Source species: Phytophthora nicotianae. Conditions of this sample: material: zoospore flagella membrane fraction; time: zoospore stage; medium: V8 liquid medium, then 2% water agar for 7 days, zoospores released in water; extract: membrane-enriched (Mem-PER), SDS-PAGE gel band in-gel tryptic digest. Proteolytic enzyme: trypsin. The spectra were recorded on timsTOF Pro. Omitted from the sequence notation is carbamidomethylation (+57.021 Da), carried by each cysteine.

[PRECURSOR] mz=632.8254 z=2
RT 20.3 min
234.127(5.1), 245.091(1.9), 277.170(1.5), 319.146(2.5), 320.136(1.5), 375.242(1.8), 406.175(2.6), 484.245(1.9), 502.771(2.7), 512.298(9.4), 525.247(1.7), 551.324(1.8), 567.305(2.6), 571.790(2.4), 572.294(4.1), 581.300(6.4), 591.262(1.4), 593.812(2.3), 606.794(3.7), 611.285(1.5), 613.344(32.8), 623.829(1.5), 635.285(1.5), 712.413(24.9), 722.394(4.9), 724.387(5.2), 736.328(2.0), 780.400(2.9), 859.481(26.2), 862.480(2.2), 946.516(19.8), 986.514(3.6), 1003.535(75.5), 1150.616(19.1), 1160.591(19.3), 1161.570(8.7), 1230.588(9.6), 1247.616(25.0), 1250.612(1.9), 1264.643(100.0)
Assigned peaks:
1264.643,prec
1003.535,y9
613.344,y5
859.481,y7
712.413,y6
946.516,y8
1150.616,y10
512.298,y4
234.127,a2
986.514,y9-NH3
406.175,b4
567.305,y10-NH3++
319.146,b3
736.328,b7-NH3
245.091,b2-NH3
375.242,y3
623.829,prec-H2O++
635.285,b6-NH3
Interpretation: NFGSFVTHVTR
Match confidence: 99%
Formula: C57H85N17O16 | Error: +0.2 ppm | Intensity explained: 75% | Backbone bonds with an ion: 8 of 10 | Protein match: Dynein light chain (AM587_10016995, W2KLH1) | Taxon: Phytophthora nicotianae | Order taken from the database: V9-R11